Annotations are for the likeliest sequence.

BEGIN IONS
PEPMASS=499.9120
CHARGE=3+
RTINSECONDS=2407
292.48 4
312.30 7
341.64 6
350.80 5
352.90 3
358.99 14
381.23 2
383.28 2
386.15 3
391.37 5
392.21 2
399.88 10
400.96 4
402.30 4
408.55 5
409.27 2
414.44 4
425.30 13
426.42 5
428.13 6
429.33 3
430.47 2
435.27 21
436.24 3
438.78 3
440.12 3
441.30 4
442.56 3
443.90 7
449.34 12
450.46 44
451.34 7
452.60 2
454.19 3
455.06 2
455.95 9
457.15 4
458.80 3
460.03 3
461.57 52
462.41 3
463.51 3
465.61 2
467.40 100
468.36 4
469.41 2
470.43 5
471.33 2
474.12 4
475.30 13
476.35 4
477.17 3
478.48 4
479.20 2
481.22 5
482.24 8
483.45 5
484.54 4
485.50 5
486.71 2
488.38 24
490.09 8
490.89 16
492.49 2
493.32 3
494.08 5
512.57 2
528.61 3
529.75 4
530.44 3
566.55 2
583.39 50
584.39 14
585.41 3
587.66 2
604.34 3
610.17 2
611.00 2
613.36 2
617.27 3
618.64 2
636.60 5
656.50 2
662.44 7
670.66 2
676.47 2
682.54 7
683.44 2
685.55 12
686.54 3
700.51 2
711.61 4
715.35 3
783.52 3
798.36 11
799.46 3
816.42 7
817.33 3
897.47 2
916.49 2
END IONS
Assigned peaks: 312.30: y2, 399.88: b7-H2O^2+, 425.30: y3, 426.42: y3 isotope, 449.34: b8-H2O^2+, 467.40: precursor-H3PO4^3+, 488.38: b10-H3PO4^2+, 583.39: y5, 584.39: y5 isotope, 613.36: b12-H3PO4^2+, 682.54: y6, 683.44: y6 isotope, 685.55: y12^2+, 715.35: b6, 783.52: y7, 798.36: b7-H2O, 799.46: b7-H2O isotope, 816.42: b7, 817.33: b7 isotope
Match: KGS[+79.9663]SFQTVSALHR 0.80 / KGSS[+79.9663]FQTVSALHR 0.20
These differ only in where the modification sits.

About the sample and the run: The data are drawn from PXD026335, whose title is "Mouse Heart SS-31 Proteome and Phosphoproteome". Species of origin: Mus musculus. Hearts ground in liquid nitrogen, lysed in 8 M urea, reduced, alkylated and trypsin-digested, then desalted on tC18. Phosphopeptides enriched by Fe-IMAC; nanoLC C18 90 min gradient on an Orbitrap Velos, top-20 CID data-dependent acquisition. The peptides result from digestion with trypsin. Fragmentation was carried out by CID. MS2 resolution: low (0.5 m/z tolerance).